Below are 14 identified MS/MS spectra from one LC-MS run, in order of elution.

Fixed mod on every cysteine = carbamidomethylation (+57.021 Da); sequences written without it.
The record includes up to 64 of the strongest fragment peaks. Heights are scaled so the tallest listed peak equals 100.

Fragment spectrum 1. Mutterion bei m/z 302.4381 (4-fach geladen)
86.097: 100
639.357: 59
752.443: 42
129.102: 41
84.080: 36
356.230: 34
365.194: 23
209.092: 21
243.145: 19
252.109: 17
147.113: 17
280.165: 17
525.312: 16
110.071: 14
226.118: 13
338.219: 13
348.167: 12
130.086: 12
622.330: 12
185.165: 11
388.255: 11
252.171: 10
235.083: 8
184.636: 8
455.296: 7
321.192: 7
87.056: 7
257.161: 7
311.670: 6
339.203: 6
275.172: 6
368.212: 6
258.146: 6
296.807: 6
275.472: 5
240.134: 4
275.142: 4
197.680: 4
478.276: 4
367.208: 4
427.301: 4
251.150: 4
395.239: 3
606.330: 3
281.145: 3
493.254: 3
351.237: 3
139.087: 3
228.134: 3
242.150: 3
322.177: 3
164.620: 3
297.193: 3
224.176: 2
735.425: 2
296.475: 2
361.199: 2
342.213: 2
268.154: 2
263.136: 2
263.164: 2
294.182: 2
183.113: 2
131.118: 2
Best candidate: NKIVINHLQK, 99%
Annotated peaks: {"imm K-NH3": 84.080, "imm L/I": 86.097, "a1": 87.056, "imm H": 110.071, "y1-H2O": 129.102, "y1-NH3": 130.086, "y1": 147.113, "b2-NH3": 226.118, "int. IN": 228.134, "int. LQ": 242.150, "b2": 243.145, "int. HL": 251.150, "int. NH": 252.109, "y2-H2O": 257.161, "y2-NH3": 258.146, "y4^2+": 263.164, "y2": 275.172, "y5-NH3^2+": 311.670, "b3-H2O": 338.219, "b3-NH3": 339.203, "b3": 356.230, "int. INH": 365.194, "y6-NH3^2+": 368.212, "y3": 388.255, "a4": 427.301, "b4": 455.296, "int. INHL": 478.276, "int. NHLQ": 493.254, "y4": 525.312, "y5-NH3": 622.330, "y5": 639.357, "y6": 752.443}

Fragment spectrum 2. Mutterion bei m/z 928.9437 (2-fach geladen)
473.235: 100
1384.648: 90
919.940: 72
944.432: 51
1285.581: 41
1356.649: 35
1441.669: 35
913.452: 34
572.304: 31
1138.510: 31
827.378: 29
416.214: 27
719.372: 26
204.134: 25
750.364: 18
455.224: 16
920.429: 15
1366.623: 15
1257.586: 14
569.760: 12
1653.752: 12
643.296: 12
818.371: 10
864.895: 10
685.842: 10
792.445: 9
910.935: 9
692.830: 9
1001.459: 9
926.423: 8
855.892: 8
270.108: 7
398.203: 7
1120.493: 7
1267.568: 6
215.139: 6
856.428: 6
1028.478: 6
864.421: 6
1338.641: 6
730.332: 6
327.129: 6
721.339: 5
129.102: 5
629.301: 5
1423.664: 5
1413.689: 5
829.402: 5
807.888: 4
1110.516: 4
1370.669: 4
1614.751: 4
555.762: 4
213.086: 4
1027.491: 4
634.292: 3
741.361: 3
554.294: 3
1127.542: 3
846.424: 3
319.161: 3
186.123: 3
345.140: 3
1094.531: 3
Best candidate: EIDESRVDGHFVGPDGK, 99%
Annotated peaks: {"y1-H2O": 129.102, "y2-H2O": 186.123, "y2": 204.134, "int. PD": 213.086, "a2": 215.139, "int. GPD": 270.108, "y3": 319.161, "int. GPDG": 327.129, "y4-H2O": 398.203, "y4": 416.214, "y5-H2O": 455.224, "y5": 473.235, "y6-H2O": 554.294, "y11-NH3^2+": 555.762, "b10^2+": 569.760, "y6": 572.304, "b11-H2O^2+": 634.292, "b11^2+": 643.296, "y13^2+": 685.842, "b12^2+": 692.830, "y7": 719.372, "b13^2+": 721.339, "b6": 730.332, "y14-H2O^2+": 741.361, "y14^2+": 750.364, "b15-H2O^2+": 818.371, "b15^2+": 827.378, "b7": 829.402, "b16^2+": 855.892, "y8": 856.428, "y16^2+": 864.421, "y9": 913.452, "p-H2O^2+": 919.940, "p-NH3^2+": 920.429, "b8-H2O": 926.423, "b8": 944.432, "b9": 1001.459, "y10": 1028.478, "y11-NH3": 1110.516, "b10-H2O": 1120.493, "y11": 1127.542, "b10": 1138.510, "a11": 1257.586, "b11-H2O": 1267.568, "b11": 1285.581, "a12": 1356.649, "y13": 1370.669, "b12": 1384.648, "b13-H2O": 1423.664, "b13": 1441.669, "y15": 1614.751, "b15": 1653.752}

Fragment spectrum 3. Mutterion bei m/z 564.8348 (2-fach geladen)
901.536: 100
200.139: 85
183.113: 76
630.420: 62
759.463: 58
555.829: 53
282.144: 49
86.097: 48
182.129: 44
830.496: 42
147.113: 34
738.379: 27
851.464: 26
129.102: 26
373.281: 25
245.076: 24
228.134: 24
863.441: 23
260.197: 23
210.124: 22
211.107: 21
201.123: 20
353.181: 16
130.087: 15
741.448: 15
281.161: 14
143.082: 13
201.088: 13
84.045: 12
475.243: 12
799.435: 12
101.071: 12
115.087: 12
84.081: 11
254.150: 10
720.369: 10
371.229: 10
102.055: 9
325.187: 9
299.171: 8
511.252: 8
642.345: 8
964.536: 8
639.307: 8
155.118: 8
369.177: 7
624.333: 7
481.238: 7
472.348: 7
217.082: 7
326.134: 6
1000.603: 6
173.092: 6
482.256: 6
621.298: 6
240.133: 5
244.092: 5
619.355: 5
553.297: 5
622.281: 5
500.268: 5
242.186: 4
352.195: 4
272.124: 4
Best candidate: QVAAEGTVLLK, 99%
Annotated peaks: {"imm E-H2O": 84.045, "imm K-NH3": 84.081, "imm L/I": 86.097, "a1": 101.071, "imm E": 102.055, "int. AA-CO": 115.087, "y1-H2O": 129.102, "y1-NH3": 130.087, "int. AA": 143.082, "y1": 147.113, "int. AE-CO": 173.092, "int. TV-H2O": 183.113, "a2": 200.139, "int. AE": 201.088, "int. TV": 201.123, "b2-H2O": 210.124, "b2-NH3": 211.107, "b2": 228.134, "y2-H2O": 242.186, "y2": 260.197, "int. AAE": 272.124, "b3-H2O": 281.161, "b3-NH3": 282.144, "b3": 299.171, "b4-H2O": 352.195, "b4-NH3": 353.181, "y7-H2O^2+": 371.229, "y3": 373.281, "y4": 472.348, "b5-H2O": 481.238, "p-H2O^2+": 555.829, "y6": 630.420, "b7-H2O": 639.307, "b8-H2O": 738.379, "y7-H2O": 741.448, "y7": 759.463, "y8": 830.496, "b9-H2O": 851.464, "y9": 901.536, "y10": 1000.603}

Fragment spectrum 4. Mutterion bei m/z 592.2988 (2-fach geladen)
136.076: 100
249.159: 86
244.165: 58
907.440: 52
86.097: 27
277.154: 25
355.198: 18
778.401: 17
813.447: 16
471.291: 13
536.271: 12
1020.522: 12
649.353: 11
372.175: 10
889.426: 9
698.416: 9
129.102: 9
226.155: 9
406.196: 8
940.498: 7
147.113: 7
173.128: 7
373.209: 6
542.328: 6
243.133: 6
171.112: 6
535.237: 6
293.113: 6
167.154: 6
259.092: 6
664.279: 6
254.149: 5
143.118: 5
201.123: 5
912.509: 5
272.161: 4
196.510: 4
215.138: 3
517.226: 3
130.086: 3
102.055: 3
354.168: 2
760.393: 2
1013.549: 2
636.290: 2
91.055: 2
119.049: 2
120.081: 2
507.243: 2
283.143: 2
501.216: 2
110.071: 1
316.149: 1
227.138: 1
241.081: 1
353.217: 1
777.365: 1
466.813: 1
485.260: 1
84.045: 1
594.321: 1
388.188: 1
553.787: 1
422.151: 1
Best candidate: YLEELYEPK, 99%
Annotated peaks: {"imm E-H2O": 84.045, "imm L/I": 86.097, "imm E": 102.055, "y1-H2O": 129.102, "y1-NH3": 130.086, "imm Y": 136.076, "y1": 147.113, "int. LE-CO": 215.138, "y2-H2O": 226.155, "y2-NH3": 227.138, "int. EE-H2O": 241.081, "int. LE": 243.133, "y2": 244.165, "a2": 249.159, "int. EE": 259.092, "b2": 277.154, "int. YE": 293.113, "int. LEE-H2O": 354.168, "y3-H2O": 355.198, "int. LEE": 372.175, "y3": 373.209, "b3-H2O": 388.188, "b3": 406.196, "int. LEEL": 485.260, "a4": 507.243, "b4-H2O": 517.226, "b4": 535.237, "y4": 536.271, "y5": 649.353, "y6-H2O": 760.393, "y6": 778.401, "y7-H2O": 889.426, "y7": 907.440, "y8": 1020.522}

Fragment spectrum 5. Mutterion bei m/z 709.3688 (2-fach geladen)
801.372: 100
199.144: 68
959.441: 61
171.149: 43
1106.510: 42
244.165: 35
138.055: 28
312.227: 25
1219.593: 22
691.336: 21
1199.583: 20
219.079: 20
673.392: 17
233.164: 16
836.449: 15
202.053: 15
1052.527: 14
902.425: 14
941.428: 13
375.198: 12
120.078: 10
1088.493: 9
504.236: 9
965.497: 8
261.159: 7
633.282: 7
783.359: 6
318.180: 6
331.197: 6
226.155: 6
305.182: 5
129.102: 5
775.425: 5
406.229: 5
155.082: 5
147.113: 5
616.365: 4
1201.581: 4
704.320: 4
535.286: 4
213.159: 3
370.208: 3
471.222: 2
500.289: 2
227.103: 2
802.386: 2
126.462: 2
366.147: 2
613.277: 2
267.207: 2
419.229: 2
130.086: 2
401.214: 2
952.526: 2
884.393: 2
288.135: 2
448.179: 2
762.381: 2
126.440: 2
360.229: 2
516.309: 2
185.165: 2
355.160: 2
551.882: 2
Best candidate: VVLFGTPAEEGGGGK, 99%
Annotated peaks: {"y1-H2O": 129.102, "y1-NH3": 130.086, "y1": 147.113, "a2": 171.149, "int. VL-CO": 185.165, "b2": 199.144, "int. VL": 213.159, "y3": 261.159, "b3": 312.227, "y4": 318.180, "int. VLF": 360.229, "y5": 375.198, "int. LFGT": 419.229, "y11-H2O^2+": 471.222, "y6": 504.236, "y7": 633.282, "y8": 704.320, "y9-H2O": 783.359, "y9": 801.372, "y10": 902.425, "y11-H2O": 941.428, "y11": 959.441, "y12-H2O": 1088.493, "y12": 1106.510, "y13-H2O": 1201.581, "y13": 1219.593}
Probable co-eluting peptide: AM[+15.9949]FSEYGPITSAK, 2+, precursor 709.34. Ions: b2 219.079, y3 305.182, b3 366.147, y4 406.229, y6 616.365, y8 836.449, y9 965.497, y10 1052.527

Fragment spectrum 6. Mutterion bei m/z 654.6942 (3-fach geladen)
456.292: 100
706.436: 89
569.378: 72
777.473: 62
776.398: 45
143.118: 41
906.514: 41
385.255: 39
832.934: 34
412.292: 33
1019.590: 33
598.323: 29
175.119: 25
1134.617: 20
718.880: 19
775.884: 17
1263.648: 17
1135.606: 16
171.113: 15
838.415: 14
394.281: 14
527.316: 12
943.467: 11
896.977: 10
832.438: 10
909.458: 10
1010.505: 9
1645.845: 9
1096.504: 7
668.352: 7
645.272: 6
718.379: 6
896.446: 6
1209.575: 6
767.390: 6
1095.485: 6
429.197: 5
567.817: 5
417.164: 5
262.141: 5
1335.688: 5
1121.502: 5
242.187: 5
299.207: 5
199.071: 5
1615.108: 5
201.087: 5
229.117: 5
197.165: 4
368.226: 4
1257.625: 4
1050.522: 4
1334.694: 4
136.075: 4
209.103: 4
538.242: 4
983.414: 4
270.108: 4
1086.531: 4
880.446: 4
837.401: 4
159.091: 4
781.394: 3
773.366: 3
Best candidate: GLKLDTAEDLEAHIAPLR, 99%
Annotated peaks: {"a2": 143.118, "b2": 171.113, "y1": 175.119, "int. AE": 201.087, "int. AH": 209.103, "int. LD": 229.117, "int. LK": 242.187, "b3": 299.207, "y3-NH3": 368.226, "y3": 385.255, "b4-H2O": 394.281, "b4": 412.292, "int. AEDL": 429.197, "y4": 456.292, "b5": 527.316, "y10^2+": 567.817, "y5": 569.378, "y6": 706.436, "y13^2+": 718.379, "y14-NH3^2+": 767.390, "y14^2+": 775.884, "y7": 777.473, "y15^2+": 832.438, "y8": 906.514, "b9": 943.467, "y9": 1019.590, "y10": 1134.617, "y11": 1263.648, "y12": 1334.694, "y12 iso1": 1335.688, "y15-H2O": 1645.845}

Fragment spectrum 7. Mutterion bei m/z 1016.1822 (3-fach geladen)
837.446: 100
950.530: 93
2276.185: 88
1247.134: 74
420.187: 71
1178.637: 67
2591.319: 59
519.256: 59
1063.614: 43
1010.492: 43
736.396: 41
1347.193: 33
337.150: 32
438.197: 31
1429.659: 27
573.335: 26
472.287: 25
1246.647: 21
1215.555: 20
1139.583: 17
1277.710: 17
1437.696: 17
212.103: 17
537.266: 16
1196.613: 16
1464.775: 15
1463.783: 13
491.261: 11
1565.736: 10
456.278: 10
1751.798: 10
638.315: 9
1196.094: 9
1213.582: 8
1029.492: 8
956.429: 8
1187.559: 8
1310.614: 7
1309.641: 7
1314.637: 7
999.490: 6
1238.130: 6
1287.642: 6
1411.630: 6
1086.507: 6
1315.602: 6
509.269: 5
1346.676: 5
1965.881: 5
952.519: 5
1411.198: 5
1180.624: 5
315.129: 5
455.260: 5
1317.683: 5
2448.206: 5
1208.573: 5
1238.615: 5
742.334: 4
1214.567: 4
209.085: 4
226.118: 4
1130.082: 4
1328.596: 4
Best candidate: EPQTVTDTRPTTQQGEVDILTYTPTVR, 99%
Annotated peaks: {"int. PQ": 226.118, "int. QGE": 315.129, "b3-H2O": 337.150, "b4-H2O": 438.197, "y4-NH3": 455.260, "y4": 472.287, "b5-H2O": 537.266, "y5": 573.335, "b6-H2O": 638.315, "y6": 736.396, "y7": 837.446, "y8": 950.530, "y9": 1063.614, "y20-NH3^2+": 1130.082, "y10": 1178.637, "y22-NH3^2+": 1238.130, "y22^2+": 1246.647, "y11": 1277.710, "y23-NH3^2+": 1287.642, "b12-H2O": 1309.641, "b12-NH3": 1310.614, "y24^2+": 1346.676, "b13-H2O": 1437.696, "y13": 1463.783, "y13 iso1": 1464.775, "b14-H2O": 1565.736, "b16-H2O": 1751.798, "y20": 2276.185, "y23": 2591.319}

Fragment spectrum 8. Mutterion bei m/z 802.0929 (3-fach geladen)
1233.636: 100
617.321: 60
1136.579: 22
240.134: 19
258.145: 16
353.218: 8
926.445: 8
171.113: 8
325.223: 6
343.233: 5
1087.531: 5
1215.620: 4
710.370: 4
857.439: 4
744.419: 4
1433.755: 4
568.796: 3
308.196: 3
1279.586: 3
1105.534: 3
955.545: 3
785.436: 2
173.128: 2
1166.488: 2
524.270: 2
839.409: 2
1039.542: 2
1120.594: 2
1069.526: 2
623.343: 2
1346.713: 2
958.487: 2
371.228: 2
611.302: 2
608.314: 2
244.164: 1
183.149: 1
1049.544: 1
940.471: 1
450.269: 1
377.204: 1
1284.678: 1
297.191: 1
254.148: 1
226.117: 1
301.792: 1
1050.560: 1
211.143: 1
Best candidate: RVFINNFSAAGGNTGILLEDAPK, 90%
Annotated peaks: {"y2": 244.164, "y3-H2O": 297.191, "b6": 744.419, "y7": 785.436, "y9": 955.545, "b9": 1049.544, "b10": 1120.594, "y13": 1284.678}
Probable co-eluting peptide: VASLPPISSEVFTEK, 2+, precursor 802.43. Ions: b2 171.113, b3 258.145, b4 371.228, y3 377.204, y4 524.270, y5 623.343, y7 839.409, y8 926.445, y10 1136.579, y11 1233.636, y12 1346.713, y13 1433.755

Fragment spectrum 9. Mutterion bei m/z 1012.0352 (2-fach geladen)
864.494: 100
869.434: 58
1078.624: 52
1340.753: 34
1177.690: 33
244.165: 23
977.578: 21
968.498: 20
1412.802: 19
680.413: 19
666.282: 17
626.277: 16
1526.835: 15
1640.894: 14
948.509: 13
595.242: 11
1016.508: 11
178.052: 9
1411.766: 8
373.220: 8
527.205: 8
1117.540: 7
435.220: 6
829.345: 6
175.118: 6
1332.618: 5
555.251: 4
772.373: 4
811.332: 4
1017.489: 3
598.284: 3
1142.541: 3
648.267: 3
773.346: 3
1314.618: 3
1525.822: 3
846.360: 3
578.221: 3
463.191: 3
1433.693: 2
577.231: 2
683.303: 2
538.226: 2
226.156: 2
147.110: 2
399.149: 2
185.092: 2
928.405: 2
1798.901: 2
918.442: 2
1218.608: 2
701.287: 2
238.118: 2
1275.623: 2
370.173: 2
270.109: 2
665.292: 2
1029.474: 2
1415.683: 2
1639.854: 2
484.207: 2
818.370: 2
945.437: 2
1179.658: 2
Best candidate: AGPGTNNAYVTLPSPPLPTR, 99%
Annotated peaks: {"y1": 175.118, "int. PS": 185.092, "int. PGTN": 370.173, "y3": 373.220, "int. AYVT": 435.220, "int. NNAY": 463.191, "int. PGTNNA": 555.251, "b7-NH3": 595.242, "b8-H2O": 665.292, "b8-NH3": 666.282, "y6": 680.413, "b8": 683.303, "b9-NH3": 829.345, "b9": 846.360, "y8": 864.494, "b10-NH3": 928.405, "b10": 945.437, "y9": 977.578, "b11-NH3": 1029.474, "y10": 1078.624, "b12-NH3": 1142.541, "y11": 1177.690, "y12": 1340.753, "y14": 1525.822, "y15": 1639.854}

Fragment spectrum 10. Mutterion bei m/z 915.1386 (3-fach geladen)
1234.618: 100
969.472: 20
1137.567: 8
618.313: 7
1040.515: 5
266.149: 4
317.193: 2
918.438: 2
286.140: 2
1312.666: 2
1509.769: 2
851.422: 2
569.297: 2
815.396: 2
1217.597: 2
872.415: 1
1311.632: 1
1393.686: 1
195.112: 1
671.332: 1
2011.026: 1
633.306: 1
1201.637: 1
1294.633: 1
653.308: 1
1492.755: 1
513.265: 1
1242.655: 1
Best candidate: GLDLNSAGPSIGTAGVVPPAPGPQASDAAR, 90%
Annotated peaks: {"int. PP": 195.112, "int. PPA": 266.149, "b3": 286.140, "y3": 317.193, "b5": 513.265, "y12^2+": 569.297, "b7": 671.332, "y8": 815.396, "y19-NH3^2+": 851.422, "y9": 872.415, "y10": 969.472, "y11": 1040.515, "y12": 1137.567, "y13-NH3": 1217.597, "y13": 1234.618, "b15-NH3": 1294.633, "b15": 1311.632, "b16-NH3": 1393.686, "b17-NH3": 1492.755, "b17": 1509.769}

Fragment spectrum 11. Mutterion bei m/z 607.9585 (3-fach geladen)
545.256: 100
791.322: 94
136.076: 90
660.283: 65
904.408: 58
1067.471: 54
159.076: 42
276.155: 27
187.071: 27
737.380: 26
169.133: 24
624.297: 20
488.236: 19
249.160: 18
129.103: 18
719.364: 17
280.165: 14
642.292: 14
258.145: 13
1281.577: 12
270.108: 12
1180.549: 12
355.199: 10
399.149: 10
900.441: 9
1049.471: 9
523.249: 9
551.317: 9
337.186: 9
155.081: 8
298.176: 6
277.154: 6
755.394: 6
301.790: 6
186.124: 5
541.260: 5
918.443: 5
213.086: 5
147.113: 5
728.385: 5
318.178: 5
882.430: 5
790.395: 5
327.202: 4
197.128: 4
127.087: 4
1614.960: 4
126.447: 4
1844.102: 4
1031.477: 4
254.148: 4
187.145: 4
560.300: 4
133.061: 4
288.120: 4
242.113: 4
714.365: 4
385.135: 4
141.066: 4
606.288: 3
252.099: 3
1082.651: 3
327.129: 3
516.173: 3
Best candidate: DATGPVTIYLMDGPDEK, 99%
Annotated peaks: {"int. GP-CO": 127.087, "y1-H2O": 129.103, "imm Y": 136.076, "y1": 147.113, "int. GP": 155.081, "a2": 159.076, "int. PV-CO": 169.133, "b2": 187.071, "int. PV": 197.128, "int. PD": 213.086, "int. IY-CO": 249.160, "int. GPV": 254.148, "y2-H2O": 258.145, "b3-H2O": 270.108, "y2": 276.155, "int. IY": 277.154, "int. PVT-H2O": 280.165, "b3": 288.120, "int. PVT": 298.176, "b4-H2O": 327.129, "int. TGPV": 355.199, "int. DGPD": 385.135, "int. GPDE": 399.149, "y4": 488.236, "b6-H2O": 523.249, "b6": 541.260, "y5": 545.256, "b7-H2O": 624.297, "y6": 660.283, "b8-H2O": 737.380, "b8": 755.394, "y7": 791.322, "b9-H2O": 900.441, "y8": 904.408, "y9": 1067.471, "y10": 1180.549}

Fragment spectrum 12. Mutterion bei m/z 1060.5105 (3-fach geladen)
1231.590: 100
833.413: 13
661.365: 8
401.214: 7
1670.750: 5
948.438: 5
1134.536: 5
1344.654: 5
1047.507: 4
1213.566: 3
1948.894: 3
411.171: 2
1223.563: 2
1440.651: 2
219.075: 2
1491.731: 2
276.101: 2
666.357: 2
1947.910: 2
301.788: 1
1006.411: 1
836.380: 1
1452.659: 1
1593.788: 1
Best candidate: AM[+15.9949]GYSVENHPPAGLFTFIPSVDGDFIPER, 90%
Annotated peaks: {"b3": 276.101, "y3": 401.214, "y5": 661.365, "y7": 833.413, "b16-NH3^2+": 836.380, "y8": 948.438, "y9": 1047.507, "y10": 1134.536, "y11-H2O": 1213.566, "y11": 1231.590, "b14": 1440.651, "y13": 1491.731, "b16-H2O": 1670.750}

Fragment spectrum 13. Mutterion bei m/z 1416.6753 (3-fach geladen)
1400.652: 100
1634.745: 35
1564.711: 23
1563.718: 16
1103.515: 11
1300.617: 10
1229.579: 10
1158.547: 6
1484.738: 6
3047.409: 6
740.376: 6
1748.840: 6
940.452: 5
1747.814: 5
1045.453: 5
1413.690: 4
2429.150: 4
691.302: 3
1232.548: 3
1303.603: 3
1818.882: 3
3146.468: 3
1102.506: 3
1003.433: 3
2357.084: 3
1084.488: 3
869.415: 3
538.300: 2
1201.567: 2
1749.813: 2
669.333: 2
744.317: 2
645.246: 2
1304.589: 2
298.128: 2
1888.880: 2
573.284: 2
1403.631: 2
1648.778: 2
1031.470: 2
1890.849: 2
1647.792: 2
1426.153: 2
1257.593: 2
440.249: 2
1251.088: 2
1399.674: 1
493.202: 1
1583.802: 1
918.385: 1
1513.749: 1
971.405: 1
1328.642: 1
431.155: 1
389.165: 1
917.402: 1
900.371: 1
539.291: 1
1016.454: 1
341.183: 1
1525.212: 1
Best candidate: LASSVDWEDVVPTPHEEPEGALAAIAYPAEYAEAMSYLR, 90%
Annotated peaks: {"b4-H2O": 341.183, "int. SSVD": 389.165, "int. DWE": 431.155, "b5-H2O": 440.249, "int. PHEE": 493.202, "y4": 538.300, "b6": 573.284, "y5": 669.333, "int. PTPHEE": 691.302, "y6": 740.376, "y7": 869.415, "y8": 940.452, "b9": 1003.433, "b10-H2O": 1084.488, "b10": 1102.506, "y9": 1103.515, "b11": 1201.567, "y10": 1232.548, "b24^2+": 1251.088, "y11": 1303.603, "b13": 1399.674, "y12": 1400.652, "y13": 1563.718, "y13 iso1": 1564.711, "y14": 1634.745, "y15": 1747.814, "y16": 1818.882, "y28": 3047.409, "y29": 3146.468}

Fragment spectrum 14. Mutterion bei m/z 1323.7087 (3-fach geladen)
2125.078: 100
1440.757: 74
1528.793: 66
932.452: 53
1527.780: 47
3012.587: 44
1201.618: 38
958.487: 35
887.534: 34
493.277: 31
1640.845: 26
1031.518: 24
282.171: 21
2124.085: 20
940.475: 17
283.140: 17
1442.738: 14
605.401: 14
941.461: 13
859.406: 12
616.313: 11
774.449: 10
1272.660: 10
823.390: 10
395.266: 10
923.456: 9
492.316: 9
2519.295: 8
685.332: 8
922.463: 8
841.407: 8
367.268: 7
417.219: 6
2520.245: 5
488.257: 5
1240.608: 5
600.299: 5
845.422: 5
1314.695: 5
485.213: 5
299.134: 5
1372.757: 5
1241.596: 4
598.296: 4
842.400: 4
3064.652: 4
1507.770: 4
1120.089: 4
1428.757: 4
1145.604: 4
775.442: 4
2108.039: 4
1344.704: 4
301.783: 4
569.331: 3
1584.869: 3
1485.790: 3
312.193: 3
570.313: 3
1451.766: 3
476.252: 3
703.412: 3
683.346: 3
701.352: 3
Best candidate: TSSNPLTSAVPGQPIPLAIPSNWISPAAGLVSTQQAQNR, 90%
Annotated peaks: {"int. PGQ": 283.140, "int. SNP": 299.134, "int. PLT": 312.193, "int. IPLA": 395.266, "y3": 417.219, "int. PSNW": 485.213, "y4": 488.257, "int. PIPLA": 492.316, "int. PGQPI": 493.277, "int. PLTSAV": 569.331, "int. PSNWI": 598.296, "b6": 600.299, "int. PIPLAI": 605.401, "y5": 616.313, "b7-H2O": 683.346, "int. PSNWIS": 685.332, "b7": 701.352, "b9-H2O": 841.407, "b9-NH3": 842.400, "y7": 845.422, "b9": 859.406, "y8": 932.452, "b10-H2O": 940.475, "b10-NH3": 941.461, "b10": 958.487, "y9": 1031.518, "y11": 1201.618, "b13": 1240.608, "y12": 1272.660, "y14": 1440.757, "y15": 1527.780, "y15 iso1": 1528.793, "y16": 1640.845, "y20-NH3": 2108.039, "y20": 2125.078, "y24": 2519.295}

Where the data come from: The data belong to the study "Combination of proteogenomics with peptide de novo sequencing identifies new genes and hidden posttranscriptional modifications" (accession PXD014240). Organism of origin: Sordaria macrospora. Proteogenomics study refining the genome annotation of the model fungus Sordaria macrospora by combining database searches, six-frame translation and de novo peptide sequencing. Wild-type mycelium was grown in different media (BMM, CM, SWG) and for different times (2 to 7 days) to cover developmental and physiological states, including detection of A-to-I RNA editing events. Sample details: strain: R19027 (wild type); genotype: wild type; genome: PRJNA391581; material: mycelium; time: 7 days; medium: BMM liquid medium; method: trypsin digestion, pH 8. Proteins were proteolysed with trypsin.